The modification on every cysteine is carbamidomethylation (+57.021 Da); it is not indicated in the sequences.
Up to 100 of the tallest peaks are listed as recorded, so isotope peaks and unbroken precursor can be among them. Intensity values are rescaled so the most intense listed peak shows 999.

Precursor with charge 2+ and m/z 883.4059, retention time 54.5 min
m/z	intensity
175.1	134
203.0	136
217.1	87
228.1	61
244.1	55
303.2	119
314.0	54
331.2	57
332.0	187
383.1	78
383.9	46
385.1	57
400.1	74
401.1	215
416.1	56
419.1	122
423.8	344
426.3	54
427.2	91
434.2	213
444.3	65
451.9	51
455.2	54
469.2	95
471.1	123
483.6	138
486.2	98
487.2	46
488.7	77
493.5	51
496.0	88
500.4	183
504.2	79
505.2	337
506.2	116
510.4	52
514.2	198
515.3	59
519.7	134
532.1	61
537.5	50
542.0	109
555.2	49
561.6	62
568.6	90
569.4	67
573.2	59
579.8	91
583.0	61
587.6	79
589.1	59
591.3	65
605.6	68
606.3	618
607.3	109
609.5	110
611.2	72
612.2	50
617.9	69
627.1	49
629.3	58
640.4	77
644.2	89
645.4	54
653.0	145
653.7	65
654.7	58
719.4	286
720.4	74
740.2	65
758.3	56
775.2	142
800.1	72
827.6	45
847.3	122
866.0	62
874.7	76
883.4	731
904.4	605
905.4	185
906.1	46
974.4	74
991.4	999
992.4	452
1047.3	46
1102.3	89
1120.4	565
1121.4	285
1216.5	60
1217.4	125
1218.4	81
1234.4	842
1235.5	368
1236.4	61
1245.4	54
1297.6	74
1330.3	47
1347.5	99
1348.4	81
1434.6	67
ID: SDESLNESGQLTAMQR
Chance of being right: 99%
Modifications: none | Theoretical neutral mass: 1764.7948 Da | Error: +1.4 ppm | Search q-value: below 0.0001 | From protein: Glutaconyl-CoA decarboxylase subunit alpha (gcdA, D6GTN3) | Measured neutral mass: 1764.797 Da
Annotated peaks: 991.4 y9+; 1234.4 y11+; 606.3 y5+; 904.4 y8+; 1120.4 y10+; 992.4 y9+ iso1; 1235.5 y11+ iso1; 505.2 y4+; 719.4 y6+; 1121.4 y10+ iso1; 401.1 b4-H2O+; 434.2 y3+; 514.2 b5-H2O+; 332.0 b3+; 905.4 y8+ iso1; 775.2 b7+; 203.0 b2+; 175.1 y1+; 1217.4 y11-NH3+; 419.1 b4+; 847.3 y7+; 303.2 y2+; 506.2 y4+ iso1; 607.3 y5+ iso1; 1347.5 y12+; 1218.4 y11-NH3+ iso1; 1348.4 y12+ iso1; 504.2 a5+; 974.4 y9-NH3+; 720.4 y6+ iso1; 1434.6 y13+; 532.1 b5+; 1216.5 y11-H2O+; 515.3 b5-H2O+ iso1; 629.3 b6-NH3+; 416.1 y3-H2O+; 758.3 b7-NH3+; 314.0 b3-H2O+; 1047.3 b10+

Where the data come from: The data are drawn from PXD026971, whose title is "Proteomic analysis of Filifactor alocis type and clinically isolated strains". The sample was sourced from Filifactor alocis. The proteins were cleaved with trypsin. The instrument in this experiment was Orbitrap Fusion; ions were fragmented by HCD. Fragment tolerance: 0.5 m/z.